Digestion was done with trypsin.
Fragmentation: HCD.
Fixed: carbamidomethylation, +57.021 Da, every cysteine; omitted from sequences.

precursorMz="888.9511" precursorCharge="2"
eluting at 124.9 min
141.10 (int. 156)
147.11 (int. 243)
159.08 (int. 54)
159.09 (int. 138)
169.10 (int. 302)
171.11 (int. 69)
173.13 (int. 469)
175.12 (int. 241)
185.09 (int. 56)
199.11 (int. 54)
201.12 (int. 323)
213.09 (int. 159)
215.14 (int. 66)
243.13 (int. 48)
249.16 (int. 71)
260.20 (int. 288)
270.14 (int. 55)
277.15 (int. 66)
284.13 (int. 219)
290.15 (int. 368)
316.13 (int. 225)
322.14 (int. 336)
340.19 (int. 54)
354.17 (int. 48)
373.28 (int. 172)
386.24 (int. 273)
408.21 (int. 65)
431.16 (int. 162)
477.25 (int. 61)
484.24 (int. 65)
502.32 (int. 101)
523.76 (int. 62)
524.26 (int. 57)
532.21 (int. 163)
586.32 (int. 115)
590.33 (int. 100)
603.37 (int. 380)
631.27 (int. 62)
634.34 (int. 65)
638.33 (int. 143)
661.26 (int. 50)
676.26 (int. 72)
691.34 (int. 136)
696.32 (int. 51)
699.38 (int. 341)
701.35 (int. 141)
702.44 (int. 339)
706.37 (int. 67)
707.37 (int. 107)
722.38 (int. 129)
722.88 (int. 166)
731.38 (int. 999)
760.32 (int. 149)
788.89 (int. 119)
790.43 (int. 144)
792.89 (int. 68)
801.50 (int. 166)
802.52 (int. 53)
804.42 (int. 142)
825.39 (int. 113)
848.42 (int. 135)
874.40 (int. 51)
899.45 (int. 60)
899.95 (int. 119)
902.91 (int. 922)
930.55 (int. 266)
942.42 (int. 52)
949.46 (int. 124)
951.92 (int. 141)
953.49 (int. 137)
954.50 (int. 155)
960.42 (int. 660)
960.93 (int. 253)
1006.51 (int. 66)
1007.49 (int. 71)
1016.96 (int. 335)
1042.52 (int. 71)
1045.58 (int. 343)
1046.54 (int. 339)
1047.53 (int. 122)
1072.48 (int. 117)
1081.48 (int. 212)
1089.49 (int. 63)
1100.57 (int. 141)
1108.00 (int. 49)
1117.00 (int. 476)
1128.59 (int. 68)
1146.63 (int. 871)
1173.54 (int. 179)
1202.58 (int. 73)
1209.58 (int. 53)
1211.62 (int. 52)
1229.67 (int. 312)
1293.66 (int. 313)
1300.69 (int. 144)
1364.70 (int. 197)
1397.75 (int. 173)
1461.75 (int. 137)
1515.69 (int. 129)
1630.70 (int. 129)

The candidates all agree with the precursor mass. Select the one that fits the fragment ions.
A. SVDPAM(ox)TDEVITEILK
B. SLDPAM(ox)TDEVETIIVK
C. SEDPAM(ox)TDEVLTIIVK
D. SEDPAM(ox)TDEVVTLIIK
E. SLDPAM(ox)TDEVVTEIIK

Final answer: E, SLDPAM(ox)TDEVVTEIIK. Per candidate, the matched b and y ions number 5 for A, 14 for B, 1 for C, 3 for D and 18 for E.

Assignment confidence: 99%
Fragment matches: 147.11 = y1, 260.20 = y2, 373.28 = y3, 502.32 = y4, 603.37 = y5, 702.44 = y6, 801.50 = y7, 930.55 = y8, 1045.58 = y9, 1146.63 = y10, 1293.66 = y11, 1364.70 = y12, 1461.75 = y13, 731.38 = y13^2, 788.89 = y14^2, 201.12 = b2, 484.24 = b5, 631.27 = b6, 1229.67 = y11-CH4SO, 638.33 = y11-H2O^2, 1300.69 = y12-CH4SO, 1397.75 = y13-CH4SO, 699.38 = y13-CH4SO^2, 722.38 = y13-H2O^2, 173.13 = a2, 284.13 = int. DPA, 316.13 = int. PAM(ox), 431.16 = int. DPAM(ox), 532.21 = int. PAM(ox)TD, 722.88 = y13-H2O^2 M+1